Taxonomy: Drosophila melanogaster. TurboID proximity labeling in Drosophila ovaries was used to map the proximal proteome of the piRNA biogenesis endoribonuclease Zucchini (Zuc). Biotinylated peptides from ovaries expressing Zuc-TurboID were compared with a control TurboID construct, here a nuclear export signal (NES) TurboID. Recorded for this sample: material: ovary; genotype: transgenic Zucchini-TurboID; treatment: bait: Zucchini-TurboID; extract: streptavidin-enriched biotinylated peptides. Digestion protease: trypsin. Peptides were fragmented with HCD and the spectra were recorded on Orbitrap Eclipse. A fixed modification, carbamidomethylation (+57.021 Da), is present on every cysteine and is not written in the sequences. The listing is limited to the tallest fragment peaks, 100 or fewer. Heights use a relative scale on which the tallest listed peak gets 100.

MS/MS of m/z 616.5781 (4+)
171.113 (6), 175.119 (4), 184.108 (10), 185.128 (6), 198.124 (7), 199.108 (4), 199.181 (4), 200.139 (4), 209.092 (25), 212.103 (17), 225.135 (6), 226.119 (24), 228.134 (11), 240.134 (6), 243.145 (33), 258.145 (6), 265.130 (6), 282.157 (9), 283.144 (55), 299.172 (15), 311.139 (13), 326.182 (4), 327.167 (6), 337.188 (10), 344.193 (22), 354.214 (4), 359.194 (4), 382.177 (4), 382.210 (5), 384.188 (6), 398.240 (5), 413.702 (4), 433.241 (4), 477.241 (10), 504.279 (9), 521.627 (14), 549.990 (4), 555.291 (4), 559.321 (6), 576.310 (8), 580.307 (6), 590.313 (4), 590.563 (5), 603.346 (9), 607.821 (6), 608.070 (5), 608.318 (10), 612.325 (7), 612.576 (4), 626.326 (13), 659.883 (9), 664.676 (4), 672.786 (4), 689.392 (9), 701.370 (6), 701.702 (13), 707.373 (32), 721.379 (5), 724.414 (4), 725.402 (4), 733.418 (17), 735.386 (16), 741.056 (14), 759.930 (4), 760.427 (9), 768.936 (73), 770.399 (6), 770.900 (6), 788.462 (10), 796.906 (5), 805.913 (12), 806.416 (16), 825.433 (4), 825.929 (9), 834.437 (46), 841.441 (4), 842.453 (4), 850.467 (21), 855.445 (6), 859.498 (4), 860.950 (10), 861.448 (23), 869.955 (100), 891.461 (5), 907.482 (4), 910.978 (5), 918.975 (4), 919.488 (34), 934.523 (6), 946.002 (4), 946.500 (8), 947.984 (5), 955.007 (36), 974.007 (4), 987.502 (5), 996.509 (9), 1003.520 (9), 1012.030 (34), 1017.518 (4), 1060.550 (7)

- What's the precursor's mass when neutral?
  Take the m/z, subtract 1.00728, multiply what remains by 4, and you get 2462.283 Da.

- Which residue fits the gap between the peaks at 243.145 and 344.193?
  The gap amounts to 101.048; the matching residue is threonine (T) at residue mass 101.048.

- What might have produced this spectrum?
  NKTPNAVAGAVSRAWWRWQHK
Certainty: high

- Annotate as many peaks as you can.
  y13 2+ 834.44, y14 2+ 869.96, y14 3+ 580.31, y15 2+ 919.49, y16 2+ 955.01, y17 2+ 1012.03, y18 2+ 1060.55, y18 3+ 707.37, y19 3+ 741.06, b2 243.15, b3 344.19, b5 555.29, b6 626.33, b16 2+ 855.45, y13-H2O 2+ 825.43, y13-NH3 2+ 825.93, y14-H2O 2+ 860.95, y14-NH3 2+ 861.45, y15-NH3 2+ 910.98, y16-H2O 2+ 946.00, y16-NH3 2+ 946.50, y17-NH3 2+ 1003.52, b2-H2O 225.14, b2-NH3 226.12, b3-H2O 326.18, b3-NH3 327.17, b6-H2O 608.32, parent-NH3 4+ 612.33, internal-AV 171.11, internal-PN-CO 184.11, internal-TP 199.11, internal-PN 212.10, internal-VAG 228.13, internal-AVS-H2O 240.13, internal-AVS 258.15, internal-AVAG 299.17, internal-PNAV 382.21, internal-TPNA 384.19, parent-NH3 4+ M+1 612.58
Likely interfering peptide: FYAFGRVFAGKVATGQK (3+), giving b2 311.14, b3 382.18, y4 433.24, y5 504.28, y6 603.35, y8 788.46, b7 841.44, y9 859.50